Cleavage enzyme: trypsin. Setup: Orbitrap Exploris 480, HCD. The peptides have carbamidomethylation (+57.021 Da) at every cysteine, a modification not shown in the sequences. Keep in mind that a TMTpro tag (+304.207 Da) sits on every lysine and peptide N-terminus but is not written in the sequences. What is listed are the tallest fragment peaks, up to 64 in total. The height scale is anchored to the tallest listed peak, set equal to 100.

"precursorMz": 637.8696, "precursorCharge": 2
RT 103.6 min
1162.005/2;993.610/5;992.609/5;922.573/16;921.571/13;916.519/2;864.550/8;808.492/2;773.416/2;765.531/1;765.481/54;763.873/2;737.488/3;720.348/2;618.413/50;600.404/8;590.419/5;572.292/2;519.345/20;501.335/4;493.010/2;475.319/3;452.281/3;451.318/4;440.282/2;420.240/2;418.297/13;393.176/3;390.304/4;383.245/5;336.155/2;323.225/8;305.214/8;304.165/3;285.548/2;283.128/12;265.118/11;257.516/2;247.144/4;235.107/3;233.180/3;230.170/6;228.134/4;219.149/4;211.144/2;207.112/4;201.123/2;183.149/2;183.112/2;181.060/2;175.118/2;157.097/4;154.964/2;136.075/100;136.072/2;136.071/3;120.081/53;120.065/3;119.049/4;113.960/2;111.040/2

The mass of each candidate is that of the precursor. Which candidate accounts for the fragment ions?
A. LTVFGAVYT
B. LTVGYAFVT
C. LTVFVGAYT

C fits best.

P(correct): 0.99
Explained peaks: 120.065: y1 +T; 283.128: y2 +Y; 418.297: b1 +L; 519.345: b2 +T; 618.413: b3 +V; 765.481: b4 +F; 864.550: b5 +V; 921.571: b6 +G; 992.609: b7 +A; 265.118: y2-H2O; 336.155: y3-H2O; 393.176: y4-H2O; 501.335: b2-H2O; 600.404: b3-H2O; 390.304: a1; 590.419: a3; 737.488: a4; 157.097: internal-VG; 183.112: internal-TV-H2O; 201.123: internal-TV; 207.112: internal-AY-CO; 219.149: internal-VF-CO; 228.134: internal-VGA; 235.107: internal-AY; 247.144: internal-VF; 304.165: internal-FVG; 120.081: immonium F; 136.075: immonium Y; 305.214: intact tag; 993.610: b7 13C